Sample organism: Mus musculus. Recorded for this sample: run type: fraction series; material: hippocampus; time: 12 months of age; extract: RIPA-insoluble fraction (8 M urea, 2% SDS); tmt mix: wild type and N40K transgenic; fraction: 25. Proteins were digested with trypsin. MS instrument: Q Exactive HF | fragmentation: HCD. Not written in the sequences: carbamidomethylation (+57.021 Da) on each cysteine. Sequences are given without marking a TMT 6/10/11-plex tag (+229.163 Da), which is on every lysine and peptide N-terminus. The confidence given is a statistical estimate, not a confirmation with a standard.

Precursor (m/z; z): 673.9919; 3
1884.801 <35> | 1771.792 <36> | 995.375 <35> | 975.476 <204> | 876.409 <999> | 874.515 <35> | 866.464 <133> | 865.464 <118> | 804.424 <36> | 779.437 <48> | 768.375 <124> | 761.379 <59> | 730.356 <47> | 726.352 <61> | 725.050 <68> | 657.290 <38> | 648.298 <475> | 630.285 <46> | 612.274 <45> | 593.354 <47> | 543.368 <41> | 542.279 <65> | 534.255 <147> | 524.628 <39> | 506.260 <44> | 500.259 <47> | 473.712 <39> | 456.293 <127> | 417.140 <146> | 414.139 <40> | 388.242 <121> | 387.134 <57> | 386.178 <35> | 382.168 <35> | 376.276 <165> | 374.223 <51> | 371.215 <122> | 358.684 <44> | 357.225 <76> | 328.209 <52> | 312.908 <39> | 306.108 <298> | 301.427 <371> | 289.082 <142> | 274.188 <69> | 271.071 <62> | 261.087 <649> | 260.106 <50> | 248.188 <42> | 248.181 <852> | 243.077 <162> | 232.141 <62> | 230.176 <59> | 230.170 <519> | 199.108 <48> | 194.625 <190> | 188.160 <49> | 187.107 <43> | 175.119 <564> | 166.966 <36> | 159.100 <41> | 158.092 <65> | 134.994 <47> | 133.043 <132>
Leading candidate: GSCNIDVVCPEGDGRR (near certain, 99%)
Modifications: only the fixed ones; Molecular formula: C77[13C]4H135N26[15N]O29S2; Theoretical neutral mass: 2018.9465 Da; Intensity explained: 46%; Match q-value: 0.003; Protein: Protease 1 (P15636); Measured neutral mass: 2018.954 Da; Cleavage: one end was not made by the enzyme; Residues whose order the peaks leave open: G1-S2, C9-D13, G14-R15
Ions assigned: 133.043: imm. C(cam); 158.092: y1-NH3; 175.119: y1; 194.625: y3²⁺; 230.170: whole tag; 371.215: y3-NH3; 374.223: b2; 386.178: internal GDGR; 387.134: internal CPE; 388.242: y3; 473.712: y8²⁺; 506.260: a3; 534.255: b3; 542.279: y5-H2O; 612.274: internal PEGDGR; 648.298: b4; 761.379: b5; 768.375: y7-H2O; 876.409: b6; 975.476: b7